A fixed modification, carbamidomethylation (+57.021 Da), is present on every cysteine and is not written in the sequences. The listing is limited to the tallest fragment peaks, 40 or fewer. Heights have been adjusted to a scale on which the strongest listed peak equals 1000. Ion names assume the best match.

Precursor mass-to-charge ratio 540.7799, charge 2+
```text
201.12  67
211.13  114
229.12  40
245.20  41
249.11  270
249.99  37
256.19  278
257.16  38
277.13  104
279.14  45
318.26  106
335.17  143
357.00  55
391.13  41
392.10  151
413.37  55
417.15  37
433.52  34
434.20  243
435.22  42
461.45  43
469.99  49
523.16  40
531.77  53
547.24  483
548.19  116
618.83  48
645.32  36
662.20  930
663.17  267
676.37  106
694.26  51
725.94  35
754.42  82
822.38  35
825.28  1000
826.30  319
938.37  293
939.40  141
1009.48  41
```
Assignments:
- 335.17: y2
- 434.20: y3
- 547.24: y4
- 662.20: y5
- 825.28: y6
- 413.37: y6++
- 938.37: y7
- 1009.48: y8
- 256.19: b3
- 417.15: y3-NH3
- 645.32: y5-NH3
- 391.13: a4
- 531.77: p-H2O++
- 435.22: y3 M+1
- 548.19: y4 M+1
- 663.17: y5 M+1
- 826.30: y6 M+1
- 939.40: y7 M+1
Rank 1: AALYDLVCR
ID confidence: 99%
Chemical formula: C47H77N13O14S; Calculated monoisotopic mass: 1079.5434 Da; Error: +1.7 ppm; Bond coverage: 7 of 8; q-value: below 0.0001; From protein: Dimodular nonribosomal peptide synthase (dhbF, P45745); Location: 1092-1100

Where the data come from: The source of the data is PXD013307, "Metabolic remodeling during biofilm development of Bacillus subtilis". Source organism: Bacillus subtilis subsp. subtilis NCIB 3610 = ATCC 6051 = DSM 10. Conditions of this sample: strain: NCIB 3610; material: pellicle biofilm cells; time: 28 h. The digesting enzyme was trypsin. Dissociation method: HCD. Low-resolution MS/MS; allow 0.5 m/z on fragment masses.